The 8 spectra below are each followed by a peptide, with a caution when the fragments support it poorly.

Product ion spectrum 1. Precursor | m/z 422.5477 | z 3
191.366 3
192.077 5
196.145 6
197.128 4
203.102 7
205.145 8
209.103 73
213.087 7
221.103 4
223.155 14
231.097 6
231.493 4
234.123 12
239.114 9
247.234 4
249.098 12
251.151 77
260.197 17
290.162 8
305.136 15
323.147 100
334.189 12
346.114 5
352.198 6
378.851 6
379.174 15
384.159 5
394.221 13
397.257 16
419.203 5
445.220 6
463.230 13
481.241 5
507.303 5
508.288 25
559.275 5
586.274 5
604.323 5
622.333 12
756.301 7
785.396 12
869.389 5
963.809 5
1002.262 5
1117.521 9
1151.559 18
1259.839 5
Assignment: LHTEYN(-17.03)QHIK (tentative, 55%) or LHTEYNQ(-17.03)HIK (doubtful, 20%)
Same sequence; the site is what is uncertain.
Peak labels (best match):
191.366 3 ?
192.077 5 ?
196.145 6 ?
197.128 4 ?
203.102 7 ?
205.145 8 ?
209.103 73 ?
213.087 7 ?
221.103 4 ?
223.155 14 a2
231.097 6 ?
231.493 4 ?
234.123 12 ?
239.114 9 ?
247.234 4 ?
249.098 12 ?
251.151 77 b2
260.197 17 y2
290.162 8 ?
305.136 15 ?
323.147 100 ?
334.189 12 b3-18
346.114 5 ?
352.198 6 b3
378.851 6 ?
379.174 15 ?
384.159 5 ?
394.221 13 ?
397.257 16 y3
419.203 5 ?
445.220 6 ?
463.230 13 b4-18
481.241 5 b4
507.303 5 y4-18
508.288 25 y4-17
559.275 5 ?
586.274 5 ?
604.323 5 ?
622.333 12 y5
756.301 7 ?
785.396 12 y6
869.389 5 ?
963.809 5 ?
1002.262 5 ?
1117.521 9 ?
1151.559 18 ?
1259.839 5 ?

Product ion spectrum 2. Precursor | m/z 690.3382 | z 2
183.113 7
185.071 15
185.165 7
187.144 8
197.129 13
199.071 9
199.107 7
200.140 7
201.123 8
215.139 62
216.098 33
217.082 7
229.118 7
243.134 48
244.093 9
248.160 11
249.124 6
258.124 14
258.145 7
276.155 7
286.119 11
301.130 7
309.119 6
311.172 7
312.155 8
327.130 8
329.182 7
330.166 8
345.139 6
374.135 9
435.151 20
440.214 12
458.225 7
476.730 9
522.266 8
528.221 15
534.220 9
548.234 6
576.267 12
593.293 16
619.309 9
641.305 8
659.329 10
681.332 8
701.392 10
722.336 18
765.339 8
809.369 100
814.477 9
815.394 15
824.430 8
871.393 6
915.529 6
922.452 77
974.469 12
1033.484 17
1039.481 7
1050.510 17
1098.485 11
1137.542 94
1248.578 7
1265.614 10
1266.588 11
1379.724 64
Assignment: LESQISEW(+31.99)VEK (fairly confident, 90%)
PTMs: dioxidation on W8
Calculated monoisotopic mass: 1378.6616 Da
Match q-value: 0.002
Peak labels:
183.113 7 internal-IS-18
185.071 15 ?
185.165 7 ?
187.144 8 ?
197.129 13 ?
199.071 9 internal-ES-18
199.107 7 ?
200.140 7 ?
201.123 8 internal-IS
215.139 62 a2
216.098 33 internal-SQ
217.082 7 internal-ES
229.118 7 internal-VE
243.134 48 b2
244.093 9 ?
248.160 11 ?
249.124 6 ?
258.124 14 ?
258.145 7 y2-18
276.155 7 y2
286.119 11 ?
301.130 7 ?
309.119 6 ?
311.172 7 internal-SQI-18
312.155 8 b3-18
327.130 8 internal-ESQ-18
329.182 7 internal-SQI
330.166 8 b3
345.139 6 internal-ESQ
374.135 9 ?
435.151 20 internal-SEW(+31.99)
440.214 12 b4-18
458.225 7 b4
476.730 9 ?
522.266 8 ?
528.221 15 ?
534.220 9 internal-SEW(+31.99)V
548.234 6 internal-ISEW(+31.99)
576.267 12 y4-17
593.293 16 y4
619.309 9 ?
641.305 8 ?
659.329 10 ?
681.332 8 precursor-18^2
701.392 10 ?
722.336 18 y5
765.339 8 ?
809.369 100 y6
814.477 9 ?
815.394 15 ?
824.430 8 ?
871.393 6 ?
915.529 6 ?
922.452 77 y7
974.469 12 ?
1033.484 17 y8-17
1039.481 7 ?
1050.510 17 y8
1098.485 11 ?
1137.542 94 y9
1248.578 7 y10-18
1265.614 10 ?
1266.588 11 y10
1379.724 64 ?

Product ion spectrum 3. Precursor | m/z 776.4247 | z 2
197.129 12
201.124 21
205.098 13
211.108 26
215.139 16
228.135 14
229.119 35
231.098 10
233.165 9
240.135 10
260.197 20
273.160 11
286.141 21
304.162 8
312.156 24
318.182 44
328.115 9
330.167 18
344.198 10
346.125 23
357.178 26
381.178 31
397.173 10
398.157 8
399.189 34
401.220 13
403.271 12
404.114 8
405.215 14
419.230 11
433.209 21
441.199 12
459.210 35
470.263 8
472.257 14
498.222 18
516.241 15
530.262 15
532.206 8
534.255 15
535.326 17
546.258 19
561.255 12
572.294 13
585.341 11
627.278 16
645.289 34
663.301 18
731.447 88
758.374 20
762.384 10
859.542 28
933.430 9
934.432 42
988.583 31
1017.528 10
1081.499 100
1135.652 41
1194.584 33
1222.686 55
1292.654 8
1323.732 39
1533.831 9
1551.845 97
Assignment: (+27.99)-TVTSFEKPVFQLK (leaning, 80%) or T(+27.99)VTSFEKPVFQLK (doubtful, 5%)
Same sequence; the site is what is uncertain.
Peak labels (best match):
197.129 12 ?
201.124 21 a2
205.098 13 ?
211.108 26 b2-18
215.139 16 ?
228.135 14 ?
229.119 35 b2
231.098 10 ?
233.165 9 ?
240.135 10 ?
260.197 20 y2
273.160 11 ?
286.141 21 ?
304.162 8 ?
312.156 24 b3-18
318.182 44 ?
328.115 9 ?
330.167 18 b3
344.198 10 internal-PVF
346.125 23 ?
357.178 26 ?
381.178 31 ?
397.173 10 ?
398.157 8 ?
399.189 34 b4-18
401.220 13 ?
403.271 12 ?
404.114 8 ?
405.215 14 internal-FEK
419.230 11 ?
433.209 21 ?
441.199 12 ?
459.210 35 ?
470.263 8 ?
472.257 14 internal-PVFQ
498.222 18 ?
516.241 15 ?
530.262 15 ?
532.206 8 ?
534.255 15 ?
535.326 17 y4
546.258 19 b5-18
561.255 12 ?
572.294 13 ?
585.341 11 internal-PVFQL
627.278 16 ?
645.289 34 ?
663.301 18 ?
731.447 88 y6
758.374 20 ?
762.384 10 ?
859.542 28 y7
933.430 9 ?
934.432 42 ?
988.583 31 y8
1017.528 10 b9
1081.499 100 ?
1135.652 41 y9
1194.584 33 ?
1222.686 55 y10
1292.654 8 b11
1323.732 39 y11
1533.831 9 ?
1551.845 97 precursor

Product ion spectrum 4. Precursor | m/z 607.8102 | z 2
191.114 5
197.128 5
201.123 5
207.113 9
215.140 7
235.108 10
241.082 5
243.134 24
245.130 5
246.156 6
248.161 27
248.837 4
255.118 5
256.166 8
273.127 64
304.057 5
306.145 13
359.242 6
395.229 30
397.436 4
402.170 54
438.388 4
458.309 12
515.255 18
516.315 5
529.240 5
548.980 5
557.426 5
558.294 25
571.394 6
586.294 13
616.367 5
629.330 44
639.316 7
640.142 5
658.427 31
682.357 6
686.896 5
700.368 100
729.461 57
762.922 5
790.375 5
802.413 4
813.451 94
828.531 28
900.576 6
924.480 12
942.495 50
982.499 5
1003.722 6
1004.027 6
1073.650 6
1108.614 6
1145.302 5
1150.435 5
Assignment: (+27.99)-MLELAAYFTK (fairly confident, 85%)
PTMs: formylation on the N-terminus
Calculated monoisotopic mass: 1213.6053 Da
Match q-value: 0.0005
Peak labels:
191.114 5 ?
197.128 5 ?
201.123 5 ?
207.113 9 internal-AY-28
215.140 7 internal-LE-28
235.108 10 internal-AY
241.082 5 ?
243.134 24 internal-LE
245.130 5 a2
246.156 6 ?
248.161 27 y2
248.837 4 ?
255.118 5 b2-18
256.166 8 internal-LAA
273.127 64 b2
304.057 5 ?
306.145 13 internal-AAY
359.242 6 ?
395.229 30 y3
397.436 4 ?
402.170 54 b3
438.388 4 ?
458.309 12 ?
515.255 18 b4
516.315 5 ?
529.240 5 ?
548.980 5 ?
557.426 5 ?
558.294 25 y4
571.394 6 ?
586.294 13 b5
616.367 5 ?
629.330 44 y5
639.316 7 b6-18
640.142 5 ?
658.427 31 ?
682.357 6 y6-18
686.896 5 ?
700.368 100 y6
729.461 57 ?
762.922 5 ?
790.375 5 ?
802.413 4 ?
813.451 94 y7
828.531 28 ?
900.576 6 ?
924.480 12 y8-18
942.495 50 y8
982.499 5 ?
1003.722 6 ?
1004.027 6 ?
1073.650 6 ?
1108.614 6 ?
1145.302 5 ?
1150.435 5 ?

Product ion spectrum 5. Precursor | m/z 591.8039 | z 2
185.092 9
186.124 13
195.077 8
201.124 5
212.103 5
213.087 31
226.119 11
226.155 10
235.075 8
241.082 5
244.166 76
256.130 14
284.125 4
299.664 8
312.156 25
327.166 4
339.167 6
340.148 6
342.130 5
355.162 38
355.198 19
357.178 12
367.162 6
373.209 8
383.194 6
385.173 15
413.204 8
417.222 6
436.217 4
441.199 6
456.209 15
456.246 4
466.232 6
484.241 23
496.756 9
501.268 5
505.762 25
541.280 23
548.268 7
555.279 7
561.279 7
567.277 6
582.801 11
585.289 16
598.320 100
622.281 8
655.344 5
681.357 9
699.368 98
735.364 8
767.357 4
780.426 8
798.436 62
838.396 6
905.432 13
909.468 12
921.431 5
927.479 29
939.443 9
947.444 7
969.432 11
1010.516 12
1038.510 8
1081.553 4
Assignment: TAT(-18.01)EVTPQEPK (fairly confident, 85%)
PTMs: dehydration on T3
Calculated monoisotopic mass: 1181.5928 Da
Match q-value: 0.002
Peak labels:
185.092 9 internal-T(-18.01)E-28
186.124 13 ?
195.077 8 internal-T(-18.01)E-18
201.124 5 internal-VT
212.103 5 ?
213.087 31 internal-T(-18.01)E
226.119 11 internal-PQ
226.155 10 y2-18
235.075 8 ?
241.082 5 ?
244.166 76 y2
256.130 14 b3
284.125 4 internal-AT(-18.01)E
299.664 8 y5^2
312.156 25 internal-T(-18.01)EV
327.166 4 internal-TPQ
339.167 6 ?
340.148 6 ?
342.130 5 ?
355.162 38 internal-PQE
355.198 19 y3-18
357.178 12 a4
367.162 6 b4-18
373.209 8 y3
383.194 6 internal-AT(-18.01)EV
385.173 15 b4
413.204 8 internal-T(-18.01)EVT
417.222 6 ?
436.217 4 ?
441.199 6 ?
456.209 15 internal-TPQE
456.246 4 a5
466.232 6 b5-18
484.241 23 b5
496.756 9 y9-18^2
501.268 5 y4
505.762 25 y9^2
541.280 23 y10^2
548.268 7 ?
555.279 7 ?
561.279 7 ?
567.277 6 b6-18
582.801 11 precursor-18^2
585.289 16 b6
598.320 100 y5
622.281 8 ?
655.344 5 ?
681.357 9 y6-18
699.368 98 y6
735.364 8 ?
767.357 4 ?
780.426 8 y7-18
798.436 62 y7
838.396 6 ?
905.432 13 ?
909.468 12 y8-18
921.431 5 b9-18
927.479 29 y8
939.443 9 b9
947.444 7 ?
969.432 11 ?
1010.516 12 y9
1038.510 8 ?
1081.553 4 y10

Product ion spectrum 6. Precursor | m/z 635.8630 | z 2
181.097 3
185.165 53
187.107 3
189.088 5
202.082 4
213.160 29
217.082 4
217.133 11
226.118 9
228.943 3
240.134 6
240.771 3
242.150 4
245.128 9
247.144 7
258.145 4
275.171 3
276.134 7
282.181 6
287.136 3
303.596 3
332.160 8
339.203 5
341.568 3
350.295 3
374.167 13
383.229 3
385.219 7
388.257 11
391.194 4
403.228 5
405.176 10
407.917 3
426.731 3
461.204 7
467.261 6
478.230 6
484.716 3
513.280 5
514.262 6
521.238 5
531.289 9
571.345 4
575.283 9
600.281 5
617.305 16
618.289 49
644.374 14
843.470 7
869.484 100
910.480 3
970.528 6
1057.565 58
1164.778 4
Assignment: IVSTPQIQQQK via the M+1 peak (confident, 99%)
PTMs: none
Calculated monoisotopic mass: 1268.7089 Da
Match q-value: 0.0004
Peak labels:
181.097 3 ?
185.165 53 a2
187.107 3 internal-VS
189.088 5 internal-ST
202.082 4 ?
213.160 29 b2
217.082 4 ?
217.133 11 ?
226.118 9 internal-PQ
228.943 3 ?
240.134 6 ?
240.771 3 ?
242.150 4 internal-QI
245.128 9 ?
247.144 7 ?
258.145 4 y2-17
275.171 3 y2
276.134 7 ?
282.181 6 b3-18
287.136 3 ?
303.596 3 ?
332.160 8 ?
339.203 5 internal-PQI
341.568 3 ?
350.295 3 ?
374.167 13 ?
383.229 3 b4-18
385.219 7 y3-18
388.257 11 ?
391.194 4 ?
403.228 5 y3
405.176 10 ?
407.917 3 ?
426.731 3 y7-17^2
461.204 7 ?
467.261 6 internal-PQIQ
478.230 6 ?
484.716 3 ?
513.280 5 y4-18
514.262 6 y4-17
521.238 5 ?
531.289 9 y4
571.345 4 ?
575.283 9 ?
600.281 5 ?
617.305 16 ?
618.289 49 ?
644.374 14 y5
843.470 7 ?
869.484 100 y7
910.480 3 ?
970.528 6 y8
1057.565 58 y9
1164.778 4 ?

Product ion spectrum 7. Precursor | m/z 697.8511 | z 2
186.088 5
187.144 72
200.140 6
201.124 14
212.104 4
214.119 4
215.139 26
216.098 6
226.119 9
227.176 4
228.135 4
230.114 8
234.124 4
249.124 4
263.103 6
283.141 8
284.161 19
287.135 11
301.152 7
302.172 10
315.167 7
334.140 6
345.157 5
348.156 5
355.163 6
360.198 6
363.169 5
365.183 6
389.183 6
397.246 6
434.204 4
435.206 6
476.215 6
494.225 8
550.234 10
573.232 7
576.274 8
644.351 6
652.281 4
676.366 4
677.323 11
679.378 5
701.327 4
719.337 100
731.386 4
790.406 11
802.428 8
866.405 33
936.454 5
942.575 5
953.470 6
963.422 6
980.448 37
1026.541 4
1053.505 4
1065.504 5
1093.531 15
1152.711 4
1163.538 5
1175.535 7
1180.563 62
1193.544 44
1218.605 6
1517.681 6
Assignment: TLSLNFPQEW(+31.99)K (fairly confident, 90%)
PTMs: dioxidation on W10
Calculated monoisotopic mass: 1393.6878 Da
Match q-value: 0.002
Peak labels:
186.088 5 ?
187.144 72 a2
200.140 6 internal-LN-28
201.124 14 internal-LS
212.104 4 ?
214.119 4 ?
215.139 26 b2
216.098 6 ?
226.119 9 internal-PQ
227.176 4 ?
228.135 4 internal-LN
230.114 8 ?
234.124 4 ?
249.124 4 ?
263.103 6 ?
283.141 8 ?
284.161 19 b3-18
287.135 11 ?
301.152 7 ?
302.172 10 b3
315.167 7 internal-SLN
334.140 6 ?
345.157 5 ?
348.156 5 y2-17
355.163 6 internal-PQE
360.198 6 ?
363.169 5 ?
365.183 6 y2
389.183 6 ?
397.246 6 b4-18
434.204 4 ?
435.206 6 ?
476.215 6 y3-18
494.225 8 y3
550.234 10 ?
573.232 7 internal-PQEW(+31.99)
576.274 8 ?
644.351 6 ?
652.281 4 ?
676.366 4 b6
677.323 11 ?
679.378 5 ?
701.327 4 y5-18
719.337 100 y5
731.386 4 ?
790.406 11 ?
802.428 8 ?
866.405 33 y6
936.454 5 ?
942.575 5 ?
953.470 6 ?
963.422 6 y7-17
980.448 37 y7
1026.541 4 ?
1053.505 4 ?
1065.504 5 ?
1093.531 15 y8
1152.711 4 ?
1163.538 5 y9-17
1175.535 7 ?
1180.563 62 y9
1193.544 44 ?
1218.605 6 ?
1517.681 6 ?

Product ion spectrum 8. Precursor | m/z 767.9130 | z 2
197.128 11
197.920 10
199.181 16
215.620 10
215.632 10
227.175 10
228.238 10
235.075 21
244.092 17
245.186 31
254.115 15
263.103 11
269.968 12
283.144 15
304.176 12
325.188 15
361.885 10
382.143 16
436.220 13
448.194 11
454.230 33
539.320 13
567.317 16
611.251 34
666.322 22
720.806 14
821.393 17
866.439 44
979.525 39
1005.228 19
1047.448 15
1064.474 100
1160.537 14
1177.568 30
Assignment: M(+15.99)SFTQPINEILIL (confident, 99%)
PTMs: oxidation on M1
Calculated monoisotopic mass: 1533.8113 Da
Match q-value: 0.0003
Peak labels:
197.128 11 ?
197.920 10 ?
199.181 16 ?
215.620 10 ?
215.632 10 ?
227.175 10 y2-18
228.238 10 ?
235.075 21 b2
244.092 17 internal-NE
245.186 31 y2
254.115 15 ?
263.103 11 ?
269.968 12 ?
283.144 15 ?
304.176 12 ?
325.188 15 internal-PIN
361.885 10 ?
382.143 16 b3
436.220 13 ?
448.194 11 ?
454.230 33 internal-PINE
539.320 13 ?
567.317 16 internal-PINEI
611.251 34 b5
666.322 22 ?
720.806 14 ?
821.393 17 b7
866.439 44 ?
979.525 39 ?
1005.228 19 ?
1047.448 15 b9-17
1064.474 100 b9
1160.537 14 b10-17
1177.568 30 b10

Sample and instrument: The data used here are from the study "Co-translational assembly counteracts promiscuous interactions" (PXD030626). Taxon: Saccharomyces cerevisiae. Enzymatic digestion was performed using trypsin. MS/MS acquired on Orbitrap Fusion Lumos. Charge deconvolution was applied to those fragments whose charge was readable.